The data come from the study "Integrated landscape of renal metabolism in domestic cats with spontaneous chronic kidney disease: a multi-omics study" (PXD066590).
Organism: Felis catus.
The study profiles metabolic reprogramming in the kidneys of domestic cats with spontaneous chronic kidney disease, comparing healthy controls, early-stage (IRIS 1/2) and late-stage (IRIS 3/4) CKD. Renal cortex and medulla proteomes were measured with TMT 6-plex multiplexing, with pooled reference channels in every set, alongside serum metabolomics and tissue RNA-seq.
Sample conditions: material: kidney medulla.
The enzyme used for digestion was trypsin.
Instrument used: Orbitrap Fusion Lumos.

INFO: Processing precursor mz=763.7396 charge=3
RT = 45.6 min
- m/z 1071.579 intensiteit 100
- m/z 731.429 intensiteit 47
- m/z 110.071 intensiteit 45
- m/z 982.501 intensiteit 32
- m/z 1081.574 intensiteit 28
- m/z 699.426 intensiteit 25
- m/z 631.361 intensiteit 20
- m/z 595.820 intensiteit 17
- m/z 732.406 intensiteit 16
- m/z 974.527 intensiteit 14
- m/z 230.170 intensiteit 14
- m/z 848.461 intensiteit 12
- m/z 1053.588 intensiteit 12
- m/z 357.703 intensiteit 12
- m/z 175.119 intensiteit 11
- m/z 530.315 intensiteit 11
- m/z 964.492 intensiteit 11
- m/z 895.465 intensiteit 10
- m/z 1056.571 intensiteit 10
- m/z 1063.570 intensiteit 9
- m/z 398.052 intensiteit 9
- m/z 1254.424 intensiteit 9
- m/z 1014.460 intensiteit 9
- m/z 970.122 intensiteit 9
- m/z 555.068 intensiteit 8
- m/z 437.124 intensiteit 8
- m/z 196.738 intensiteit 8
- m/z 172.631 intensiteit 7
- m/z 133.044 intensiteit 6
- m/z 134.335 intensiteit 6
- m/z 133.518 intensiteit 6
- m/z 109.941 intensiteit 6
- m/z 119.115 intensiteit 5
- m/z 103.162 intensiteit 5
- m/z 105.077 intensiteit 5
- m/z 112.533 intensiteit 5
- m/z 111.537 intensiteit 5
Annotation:
175.119: y1 +R
974.527: y9
1071.579: y10 +P
530.315: b4
631.361: b5 +T
732.406: b6 +T
895.465: b7 +Y
982.501: b8 +S
1081.574: b9 +V
595.820: y11-H2O++
964.492: b8-H2O
1063.570: b9-H2O
110.071: immonium H
230.170: intact tag
Top hit: [TMT6plex]-GSGVTTYSVHPGTVNSELVR
Confidence: highly likely, 90%
PTMs: a TMT 6/10/11-plex tag on the N-terminus
Formula: C96[13C]4H162N27[15N]O33
Cleavages seen: 9 of 19
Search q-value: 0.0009
Taxon: Felis catus
Residues whose order the peaks leave open: G1-V4, G12-V19